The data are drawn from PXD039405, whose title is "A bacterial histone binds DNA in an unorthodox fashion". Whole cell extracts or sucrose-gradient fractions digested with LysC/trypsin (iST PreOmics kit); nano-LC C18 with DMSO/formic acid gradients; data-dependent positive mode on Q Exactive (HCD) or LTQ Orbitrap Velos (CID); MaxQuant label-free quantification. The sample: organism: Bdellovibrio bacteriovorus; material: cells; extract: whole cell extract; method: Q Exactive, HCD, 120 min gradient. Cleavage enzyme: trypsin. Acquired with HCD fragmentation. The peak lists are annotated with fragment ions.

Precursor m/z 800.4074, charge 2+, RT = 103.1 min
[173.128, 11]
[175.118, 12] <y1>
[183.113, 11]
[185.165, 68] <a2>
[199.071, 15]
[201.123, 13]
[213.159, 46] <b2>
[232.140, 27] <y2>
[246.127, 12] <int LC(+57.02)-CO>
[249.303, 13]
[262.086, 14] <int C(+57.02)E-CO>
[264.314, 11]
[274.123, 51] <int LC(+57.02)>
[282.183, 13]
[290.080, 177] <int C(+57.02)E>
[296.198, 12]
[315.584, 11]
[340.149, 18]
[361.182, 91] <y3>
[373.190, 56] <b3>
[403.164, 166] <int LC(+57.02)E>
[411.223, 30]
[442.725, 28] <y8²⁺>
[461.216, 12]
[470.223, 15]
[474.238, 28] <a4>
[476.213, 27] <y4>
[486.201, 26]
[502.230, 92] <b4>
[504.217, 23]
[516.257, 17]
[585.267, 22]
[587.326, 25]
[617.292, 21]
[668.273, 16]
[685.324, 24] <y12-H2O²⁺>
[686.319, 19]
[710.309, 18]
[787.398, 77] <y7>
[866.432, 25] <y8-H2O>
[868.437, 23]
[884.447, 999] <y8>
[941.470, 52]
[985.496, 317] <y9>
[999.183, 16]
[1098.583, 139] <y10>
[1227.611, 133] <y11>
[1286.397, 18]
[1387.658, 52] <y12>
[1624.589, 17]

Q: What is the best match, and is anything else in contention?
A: {"VLC(+57.02)ELTPPLTDEGR": "99%"}

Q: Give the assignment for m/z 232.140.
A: The peak at m/z 232.140 belongs to y2, i.e. the last 2 residues (GR), charge 1+.

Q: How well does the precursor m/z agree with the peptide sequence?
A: Compared with the calculated m/z (800.4060), the error amounts to +1.8 ppm.

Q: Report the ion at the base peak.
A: m/z 884.447 is assigned as y8, that is, the last 8 residues (PPLTDEGR), charge 1+.

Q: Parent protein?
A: Arginine N-succinyltransferase (B9G79_17640, A0A1Z3NCS0, Bdellovibrio bacteriovorus), residues 161 to 174 (shared; other genes: 3).